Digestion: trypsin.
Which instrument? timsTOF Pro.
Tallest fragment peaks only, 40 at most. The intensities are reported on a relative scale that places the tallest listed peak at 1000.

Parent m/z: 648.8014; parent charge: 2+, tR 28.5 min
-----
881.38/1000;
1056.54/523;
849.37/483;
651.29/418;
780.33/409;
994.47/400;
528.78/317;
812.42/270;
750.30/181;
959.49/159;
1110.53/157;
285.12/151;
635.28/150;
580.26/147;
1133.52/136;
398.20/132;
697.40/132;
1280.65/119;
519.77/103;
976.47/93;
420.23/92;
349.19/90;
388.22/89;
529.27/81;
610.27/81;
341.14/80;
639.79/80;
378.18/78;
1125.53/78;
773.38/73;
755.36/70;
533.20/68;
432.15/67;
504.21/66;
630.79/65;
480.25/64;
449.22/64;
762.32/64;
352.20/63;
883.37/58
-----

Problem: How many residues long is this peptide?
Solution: Length: 13 residues.

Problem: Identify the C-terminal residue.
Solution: That is lysine (K).

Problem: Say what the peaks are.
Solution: y3 +MAK (349.19), y4 +A (420.23), y5 +C(cam) (580.26), y6 +A (651.29), y7 +E (780.33), y8 +T (881.38), y9 +L (994.47), y7-H2O (762.32), b4-H2O (285.12), b5-H2O (398.20), precursor-H2O++ (639.79), internal-EAC(cam)A (432.15)

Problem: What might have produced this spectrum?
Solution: SGGTLTEAC(cam)AMAK (99%)

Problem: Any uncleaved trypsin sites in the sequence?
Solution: Missed sites: 0.